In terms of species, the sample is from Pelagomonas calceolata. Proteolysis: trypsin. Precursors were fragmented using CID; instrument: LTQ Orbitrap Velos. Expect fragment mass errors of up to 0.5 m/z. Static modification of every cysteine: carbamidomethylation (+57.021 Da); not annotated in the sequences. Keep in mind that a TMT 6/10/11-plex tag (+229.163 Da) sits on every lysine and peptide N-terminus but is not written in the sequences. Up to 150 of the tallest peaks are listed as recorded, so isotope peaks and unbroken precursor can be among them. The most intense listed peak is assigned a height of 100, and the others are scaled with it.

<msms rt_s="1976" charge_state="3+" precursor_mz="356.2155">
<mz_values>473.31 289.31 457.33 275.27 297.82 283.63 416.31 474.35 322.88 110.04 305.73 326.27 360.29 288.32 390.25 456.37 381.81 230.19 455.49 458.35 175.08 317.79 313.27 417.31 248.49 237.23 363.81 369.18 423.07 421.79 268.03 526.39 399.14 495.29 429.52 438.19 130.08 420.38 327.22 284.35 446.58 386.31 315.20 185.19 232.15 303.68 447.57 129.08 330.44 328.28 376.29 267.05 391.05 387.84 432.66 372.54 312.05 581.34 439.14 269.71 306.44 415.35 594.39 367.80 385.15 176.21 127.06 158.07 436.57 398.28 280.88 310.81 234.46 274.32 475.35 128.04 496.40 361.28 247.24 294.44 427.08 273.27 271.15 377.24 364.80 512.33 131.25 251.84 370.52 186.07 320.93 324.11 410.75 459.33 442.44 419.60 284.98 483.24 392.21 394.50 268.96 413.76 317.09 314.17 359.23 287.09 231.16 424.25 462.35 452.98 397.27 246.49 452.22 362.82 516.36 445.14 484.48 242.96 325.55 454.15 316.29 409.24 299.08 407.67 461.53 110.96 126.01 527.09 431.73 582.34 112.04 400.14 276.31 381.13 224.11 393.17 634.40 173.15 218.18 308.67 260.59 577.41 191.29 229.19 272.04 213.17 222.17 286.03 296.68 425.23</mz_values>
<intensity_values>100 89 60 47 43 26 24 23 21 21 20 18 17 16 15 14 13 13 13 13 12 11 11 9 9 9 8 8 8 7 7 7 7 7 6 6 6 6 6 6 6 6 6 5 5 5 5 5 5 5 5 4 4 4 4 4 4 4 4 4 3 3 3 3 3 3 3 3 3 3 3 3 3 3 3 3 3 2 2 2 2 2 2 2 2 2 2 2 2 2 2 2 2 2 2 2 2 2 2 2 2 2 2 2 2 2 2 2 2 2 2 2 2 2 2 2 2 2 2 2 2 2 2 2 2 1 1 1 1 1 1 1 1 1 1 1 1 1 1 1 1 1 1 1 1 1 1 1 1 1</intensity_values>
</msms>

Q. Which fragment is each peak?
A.
* 175.08 = y1
* 288.32 = y2
* 416.31 = y3
* 473.31 = y4
* 237.23 = y4++
* 305.73 = y5++
* 457.33 = b2
* 594.39 = b3
* 297.82 = b3++
* 326.27 = b4++
* 390.25 = b5++
* 110.04 = imm. H
* 417.31 = y3 13C
* 458.35 = b2 13C
* 474.35 = y4 13C

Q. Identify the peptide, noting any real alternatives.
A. LNHGQIR (95%)

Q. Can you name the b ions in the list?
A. b2, b3, b4 and b5.

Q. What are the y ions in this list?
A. y1, y2, y3, y4 and y5.

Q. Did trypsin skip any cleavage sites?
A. None present.

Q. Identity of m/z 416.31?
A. The peak at m/z 416.31 comes from y3, that is, the last 3 residues (QIR), charge 1+.